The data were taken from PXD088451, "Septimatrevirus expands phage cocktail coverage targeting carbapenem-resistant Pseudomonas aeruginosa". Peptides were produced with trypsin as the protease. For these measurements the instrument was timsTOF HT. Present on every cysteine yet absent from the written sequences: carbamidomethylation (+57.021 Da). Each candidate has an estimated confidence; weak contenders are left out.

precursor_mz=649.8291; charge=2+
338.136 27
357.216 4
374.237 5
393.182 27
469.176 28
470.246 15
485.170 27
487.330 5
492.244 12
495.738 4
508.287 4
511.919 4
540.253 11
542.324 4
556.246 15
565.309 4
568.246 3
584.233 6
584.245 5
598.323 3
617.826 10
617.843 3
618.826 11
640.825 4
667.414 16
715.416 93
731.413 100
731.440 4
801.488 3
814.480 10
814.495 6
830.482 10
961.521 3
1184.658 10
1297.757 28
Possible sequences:
1) (pyro)-QPEMVPM(ox)LQVK (confidence 80%)
2) (pyro)-QPEM(ox)VPMLQVK (confidence 20%)
Too few site-determining ions to place the modification firmly.
Fragment matches for the leading candidate: 338.136 is b3; 357.216 is y3-NH3; 374.237 is y3; 469.176 is b4; 487.330 is y4; 540.253 is a5; 568.246 is b5; 617.826 is parent-CH4SO²⁺; 640.825 is parent-H2O²⁺; 667.414 is y6-CH4SO; 731.413 is y6; 830.482 is y7; 961.521 is y8